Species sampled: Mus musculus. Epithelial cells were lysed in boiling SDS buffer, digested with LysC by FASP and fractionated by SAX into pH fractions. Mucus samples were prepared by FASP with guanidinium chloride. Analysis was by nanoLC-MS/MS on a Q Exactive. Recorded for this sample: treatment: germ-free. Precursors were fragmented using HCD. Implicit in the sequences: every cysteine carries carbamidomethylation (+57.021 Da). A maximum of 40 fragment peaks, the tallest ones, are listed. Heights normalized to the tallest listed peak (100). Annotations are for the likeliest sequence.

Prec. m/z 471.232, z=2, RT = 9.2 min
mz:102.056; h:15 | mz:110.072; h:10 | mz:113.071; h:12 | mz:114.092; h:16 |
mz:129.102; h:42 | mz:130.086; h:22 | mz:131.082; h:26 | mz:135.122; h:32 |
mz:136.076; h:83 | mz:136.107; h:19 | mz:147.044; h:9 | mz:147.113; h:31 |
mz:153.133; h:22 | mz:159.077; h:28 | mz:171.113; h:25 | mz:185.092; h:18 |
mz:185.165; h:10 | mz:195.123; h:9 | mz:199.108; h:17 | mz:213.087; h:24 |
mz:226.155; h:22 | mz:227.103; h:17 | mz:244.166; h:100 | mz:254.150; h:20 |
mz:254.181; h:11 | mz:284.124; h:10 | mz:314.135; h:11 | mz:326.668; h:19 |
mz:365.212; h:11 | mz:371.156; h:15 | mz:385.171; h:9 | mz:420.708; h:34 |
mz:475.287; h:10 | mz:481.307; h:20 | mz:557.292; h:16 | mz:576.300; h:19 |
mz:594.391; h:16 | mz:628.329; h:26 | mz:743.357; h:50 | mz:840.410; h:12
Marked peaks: 147.113 y1 +K | 244.166 y2 +P | 557.292 y5 +SPE | 628.329 y6 +A | 743.357 y7 +D | 840.410 y8 +P | 420.708 y8^2+ | 199.108 b2 +TP | 314.135 b3 +D | 385.171 b4 +A | 129.102 y1-18 | 130.086 y1-17 | 226.155 y2-18 | 171.113 a2 | 284.124 int PDA | 371.156 int PDAS | 102.056 immonium E
Peptide: TPDASPEPK (secure, 99%)
Mods: none
Calculated mass: 940.4502 Da
Share of listed intensity explained: 50%
Protein match: 26S proteasome non-ATPase regulatory subunit 1 (Psmd1, Q3TXS7)
Protein's organism: Mus musculus